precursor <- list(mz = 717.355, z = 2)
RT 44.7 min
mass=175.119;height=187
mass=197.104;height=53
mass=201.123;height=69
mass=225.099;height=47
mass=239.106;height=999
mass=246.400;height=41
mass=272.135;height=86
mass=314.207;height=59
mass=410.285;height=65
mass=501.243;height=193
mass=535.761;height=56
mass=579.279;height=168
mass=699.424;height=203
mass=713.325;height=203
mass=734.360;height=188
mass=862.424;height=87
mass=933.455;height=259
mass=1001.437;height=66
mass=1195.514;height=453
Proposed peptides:
1. IYSHAQSLAQC[Carbamidomethyl]R, strong, 90%
Modified residues: carbamidomethylation on C11 | Formula: C60H96N20O19S | Monoisotopic mass: 1432.6881 Da | Cleavages seen: 6 of 11 | From protein: Bifunctional chorismate mutase/prephenate dehydratase (pheA, Q9HZ67) | Organism: Pseudomonas aeruginosa | Measured neutral mass: 1432.695 Da
Interpreted peaks:
| m/z | ion |
|---|---|
| 175.119 | y_1 |
| 501.243 | b_4 |
| 535.761 | y_9 2+ |
| 579.279 | y_10 2+ |
| 734.360 | y_6 |
| 862.424 | y_7 |
| 933.455 | y_8 |

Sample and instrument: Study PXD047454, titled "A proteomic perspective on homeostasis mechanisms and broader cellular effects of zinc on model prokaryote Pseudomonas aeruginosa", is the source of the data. The material is from Pseudomonas aeruginosa PAO1. Sample details: material: cells; medium: M9 minimal medium; time: 16 h (mid-log phase). Protein digestion was performed with trypsin. The instrument in this experiment was Q Exactive.